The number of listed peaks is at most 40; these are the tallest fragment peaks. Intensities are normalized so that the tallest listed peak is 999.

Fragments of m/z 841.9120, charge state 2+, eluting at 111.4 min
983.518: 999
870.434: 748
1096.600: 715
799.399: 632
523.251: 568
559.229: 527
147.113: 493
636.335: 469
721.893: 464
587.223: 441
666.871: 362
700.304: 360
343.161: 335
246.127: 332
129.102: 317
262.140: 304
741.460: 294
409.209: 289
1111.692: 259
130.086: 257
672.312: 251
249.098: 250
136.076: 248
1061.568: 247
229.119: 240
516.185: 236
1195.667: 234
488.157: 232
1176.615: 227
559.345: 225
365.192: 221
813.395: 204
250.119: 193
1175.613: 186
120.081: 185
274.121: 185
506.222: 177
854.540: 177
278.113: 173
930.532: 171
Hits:
  AC[Trioxidation]QHVILAYLNFDK (confidence 0.85)
  another sequence or form (confidence 0.15)
PTMs: trioxidation on C2 | Chemical formula: C75H115N19O23S | Theoretical neutral mass: 1681.8134 Da | Mass error: -2.3 ppm | Backbone bonds with an ion: 11 of 13 | Protein match: Vitellogenin (NEMVEDRAFT_v1g205229, A7S177) | Organism: Nematostella vectensis | Precursor neutral mass: 1681.809 Da
Matched peaks: imm(F) = 120.081; y1-H2O = 129.102; y1-NH3 = 130.086; imm(Y) = 136.076; y1 = 147.113; y2 = 262.140; QHV internal = 365.192; y3 = 409.209; b4 = 488.157; y4-NH3 = 506.222; C[Trioxidation]QHV internal = 516.185; y4 = 523.251; a5 = 559.229; b5 = 587.223; y5 = 636.335; y11++ = 666.871; a6 = 672.312; b6 = 700.304; y12-H2O++ = 721.893; y6 = 799.399; b7 = 813.395; y7 = 870.434; y8 = 983.518; y9 = 1096.600; y10 = 1195.667

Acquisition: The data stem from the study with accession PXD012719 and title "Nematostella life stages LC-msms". In terms of species, the sample is from Nematostella vectensis. Proteins were cut into peptides with trypsin. The instrument was Q Exactive, and the fragmentation method was HCD.